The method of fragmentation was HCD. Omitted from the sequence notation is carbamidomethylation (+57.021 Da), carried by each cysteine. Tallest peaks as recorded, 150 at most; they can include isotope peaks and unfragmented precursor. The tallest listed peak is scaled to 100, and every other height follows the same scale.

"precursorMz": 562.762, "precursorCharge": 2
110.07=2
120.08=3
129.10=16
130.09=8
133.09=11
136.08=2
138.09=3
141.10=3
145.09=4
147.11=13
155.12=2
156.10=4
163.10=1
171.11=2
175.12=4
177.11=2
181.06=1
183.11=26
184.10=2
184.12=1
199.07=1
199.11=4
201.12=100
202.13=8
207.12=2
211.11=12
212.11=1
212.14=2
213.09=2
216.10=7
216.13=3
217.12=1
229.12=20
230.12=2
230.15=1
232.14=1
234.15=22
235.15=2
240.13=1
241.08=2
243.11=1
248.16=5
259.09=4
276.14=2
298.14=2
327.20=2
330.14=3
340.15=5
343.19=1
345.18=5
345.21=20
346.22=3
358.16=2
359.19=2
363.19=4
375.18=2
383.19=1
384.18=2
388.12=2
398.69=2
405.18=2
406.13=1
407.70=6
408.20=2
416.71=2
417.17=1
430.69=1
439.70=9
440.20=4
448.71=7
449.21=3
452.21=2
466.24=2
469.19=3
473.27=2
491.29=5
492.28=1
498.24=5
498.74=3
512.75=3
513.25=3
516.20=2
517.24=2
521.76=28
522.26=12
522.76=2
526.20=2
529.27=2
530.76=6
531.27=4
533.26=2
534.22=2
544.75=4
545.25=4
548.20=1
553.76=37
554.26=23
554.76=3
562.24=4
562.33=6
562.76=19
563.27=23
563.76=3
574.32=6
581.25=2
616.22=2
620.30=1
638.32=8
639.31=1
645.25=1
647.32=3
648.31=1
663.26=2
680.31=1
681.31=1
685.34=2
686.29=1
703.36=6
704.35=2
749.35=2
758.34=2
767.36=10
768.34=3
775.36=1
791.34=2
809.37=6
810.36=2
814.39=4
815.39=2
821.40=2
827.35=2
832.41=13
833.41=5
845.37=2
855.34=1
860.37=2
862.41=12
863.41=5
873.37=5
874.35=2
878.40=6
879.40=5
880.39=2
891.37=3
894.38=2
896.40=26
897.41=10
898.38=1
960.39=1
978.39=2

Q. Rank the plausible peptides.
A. EVEEM[+15.9949]KESK, 99%

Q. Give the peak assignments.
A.
m/z 147.11: y1
m/z 234.15: y2
m/z 363.19: y3
m/z 491.29: y4
m/z 638.32: y5
m/z 767.36: y6
m/z 384.18: y6^2
m/z 896.40: y7
m/z 448.71: y7^2
m/z 498.24: y8^2
m/z 229.12: b2
m/z 358.16: b3
m/z 891.37: b7
m/z 129.10: y1-H2O
m/z 130.09: y1-NH3
m/z 216.13: y2-H2O
m/z 217.12: y2-NH3
m/z 345.18: y3-H2O
m/z 574.32: y5-CH4SO
m/z 620.30: y5-H2O
m/z 703.36: y6-CH4SO
m/z 749.35: y6-H2O
m/z 375.18: y6-H2O^2
m/z 832.41: y7-CH4SO
m/z 878.40: y7-H2O
m/z 416.71: y7-CH4SO^2
m/z 439.70: y7-H2O^2
m/z 211.11: b2-H2O
m/z 340.15: b3-H2O
m/z 469.19: b4-H2O
m/z 873.37: b7-H2O
m/z 874.35: b7-NH3
m/z 201.12: a2
m/z 530.76: precursor-CH4SO^2
m/z 553.76: precursor-H2O^2
m/z 562.76: precursor^2
m/z 241.08: int(EE-H2O)
m/z 259.09: int(EE)
m/z 276.14: int(M[+15.9949]K)
m/z 405.18: int(EM[+15.9949]K)
m/z 202.13: a2 13C
m/z 212.11: b2-H2O 13C
m/z 230.12: b2 13C
m/z 235.15: y2 13C
m/z 440.20: y7-H2O^2 13C
m/z 449.21: y7^2 13C
m/z 498.74: y8^2 13C
m/z 531.27: precursor-CH4SO^2 13C
m/z 554.26: precursor-H2O^2 13C
m/z 554.76: precursor-H2O^2 13C2
m/z 833.41: y7-CH4SO 13C
m/z 879.40: y7-H2O 13C
m/z 897.41: y7 13C

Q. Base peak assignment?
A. The peak at m/z 201.12 belongs to a2, i.e. the first 2 residues (EV), charge 1+, minus CO.

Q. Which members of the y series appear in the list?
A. y1, y2, y3, y4, y5, y6, y7 and y8.

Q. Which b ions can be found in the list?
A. b2, b3 and b7.